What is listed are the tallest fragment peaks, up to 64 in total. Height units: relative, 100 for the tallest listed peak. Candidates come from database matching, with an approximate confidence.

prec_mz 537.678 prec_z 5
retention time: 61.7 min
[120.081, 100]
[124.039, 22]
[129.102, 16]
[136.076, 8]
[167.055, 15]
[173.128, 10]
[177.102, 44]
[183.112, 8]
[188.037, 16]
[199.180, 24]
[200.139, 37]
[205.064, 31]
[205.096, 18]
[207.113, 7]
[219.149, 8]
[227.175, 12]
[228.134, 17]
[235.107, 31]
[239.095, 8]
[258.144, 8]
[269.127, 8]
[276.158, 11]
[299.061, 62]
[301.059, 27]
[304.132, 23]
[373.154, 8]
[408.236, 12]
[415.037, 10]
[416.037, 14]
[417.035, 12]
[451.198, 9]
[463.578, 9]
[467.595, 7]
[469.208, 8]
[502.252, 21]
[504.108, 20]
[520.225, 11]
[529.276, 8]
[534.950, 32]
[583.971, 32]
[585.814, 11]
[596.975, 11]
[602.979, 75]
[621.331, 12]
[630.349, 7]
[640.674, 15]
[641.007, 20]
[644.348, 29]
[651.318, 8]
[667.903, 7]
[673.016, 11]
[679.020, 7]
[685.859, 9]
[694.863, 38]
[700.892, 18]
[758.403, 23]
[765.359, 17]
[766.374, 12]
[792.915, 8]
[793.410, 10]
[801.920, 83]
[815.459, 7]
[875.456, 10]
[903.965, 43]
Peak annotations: y2 +EK (276.16), y4 +PE (502.25), y5 +K (630.35), y7 +GK (815.46), y7++ (408.24), y11++ (644.35), y12++ +L (700.89), y12+++ (467.60), y13++ +D (758.40), y14++ +S (801.92), y14+++ (534.95), y15++ +F (875.46), y15+++ (583.97), y16++ +G (903.97), y16+++ (602.98), y17+++ +L (640.67), b2 +GM[+15.9949] (205.06), b3 +V (304.13), b4 +F (451.20), b6 +SI (651.32), b7 +N (765.36), y1-H2O (129.10), y2-H2O (258.14), y14-H2O++ (792.92), y14-NH3++ (793.41), b5-H2O (520.23), int GF-CO (177.10), int IN-CO (200.14), int GF (205.10), int FS-CO (207.11), int IN (228.13), int FS (235.11), F immonium (120.08), y17+++ iso1 (641.01)
Assignment: GM[+15.9949]VFSINLGFSDLTNKEGKKPEEK 99%
Molecular formula: C118H190N30O39S; Monoisotopic mass: 2683.3527 Da; Share of listed intensity explained: 66%; Bond coverage: 15 of 23; Source protein: FACT complex subunit SPT16 (SUPT16H, Q9Y5B9); Residues: 374-397; Measured neutral mass: 2683.354 Da

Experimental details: Taxon: Homo sapiens. Conditions of this sample: strain: Jurkat; extract: K-GG peptide immunoprecipitation; method: SILAC triple labelling (light/medium/heavy), basic reversed-phase fractionation; fraction: basic reversed-phase fraction 8. The protease used was trypsin. The peptide ions were fragmented by HCD.